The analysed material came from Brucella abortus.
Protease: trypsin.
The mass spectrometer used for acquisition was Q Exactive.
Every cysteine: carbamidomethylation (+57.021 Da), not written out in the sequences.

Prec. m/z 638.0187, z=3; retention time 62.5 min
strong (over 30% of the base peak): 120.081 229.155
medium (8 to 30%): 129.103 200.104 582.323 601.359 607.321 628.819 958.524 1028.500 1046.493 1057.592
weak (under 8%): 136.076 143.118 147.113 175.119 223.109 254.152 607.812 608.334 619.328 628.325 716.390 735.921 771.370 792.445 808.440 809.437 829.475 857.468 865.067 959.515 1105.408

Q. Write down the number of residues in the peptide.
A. Number of residues: 17.

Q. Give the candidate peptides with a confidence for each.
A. {"AQELGVEKVELDELLAR": "99%"}

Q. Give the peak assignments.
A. y1 = 175.119, y5 = 601.359, y6 = 716.390, y7 = 829.475, y8 = 958.524, y9 = 1057.592, y13^2 = 735.921, y14^2 = 792.445, b2 = 200.104

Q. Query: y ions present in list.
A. y1, y5, y6, y7, y8, y9, y13 and y14.

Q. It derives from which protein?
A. D-3-phosphoglycerate dehydrogenase (serA-1, Q57BJ5), residues 181 to 197.